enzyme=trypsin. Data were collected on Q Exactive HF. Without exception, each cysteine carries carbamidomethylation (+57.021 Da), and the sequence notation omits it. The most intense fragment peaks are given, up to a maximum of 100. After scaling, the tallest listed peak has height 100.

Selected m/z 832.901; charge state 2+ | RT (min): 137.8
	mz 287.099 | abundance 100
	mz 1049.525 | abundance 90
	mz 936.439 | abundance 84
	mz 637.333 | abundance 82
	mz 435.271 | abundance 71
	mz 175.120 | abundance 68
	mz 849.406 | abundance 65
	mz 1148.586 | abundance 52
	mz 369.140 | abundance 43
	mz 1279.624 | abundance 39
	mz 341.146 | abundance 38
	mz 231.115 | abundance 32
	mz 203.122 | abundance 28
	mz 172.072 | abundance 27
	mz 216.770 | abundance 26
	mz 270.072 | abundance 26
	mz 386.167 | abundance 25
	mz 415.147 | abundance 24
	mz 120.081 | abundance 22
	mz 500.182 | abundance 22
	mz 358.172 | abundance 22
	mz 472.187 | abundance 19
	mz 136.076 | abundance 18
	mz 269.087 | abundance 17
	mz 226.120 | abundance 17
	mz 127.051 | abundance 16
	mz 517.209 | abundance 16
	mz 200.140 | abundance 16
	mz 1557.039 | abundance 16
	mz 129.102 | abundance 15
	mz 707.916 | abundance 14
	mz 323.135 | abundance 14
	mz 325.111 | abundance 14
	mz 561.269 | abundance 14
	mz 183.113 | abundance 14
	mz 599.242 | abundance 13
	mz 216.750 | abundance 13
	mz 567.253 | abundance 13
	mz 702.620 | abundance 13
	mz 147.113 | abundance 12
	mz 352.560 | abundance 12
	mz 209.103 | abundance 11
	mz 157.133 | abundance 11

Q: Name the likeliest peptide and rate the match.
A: GNDVMVLSPDSDFLR [98%]

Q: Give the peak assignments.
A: 287.099 b3 | 1049.525 y9 | 936.439 y8 | 637.333 y5 | 435.271 y3 | 175.120 y1 | 849.406 y7 | 1148.586 y10 | 369.140 b4-NH3 | 1279.624 y11 | 231.115 int. VM | 203.122 int. VM-CO | 172.072 b2 | 270.072 b3-NH3 | 386.167 b4 | 415.147 int. PDSD | 120.081 F immonium | 500.182 b5-NH3 | 358.172 a4 | 269.087 b3-H2O | 517.209 b5 | 599.242 b6-NH3

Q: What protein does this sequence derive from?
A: Protein HflC (hflC, B4F269, Proteus mirabilis), residues 307 to 321.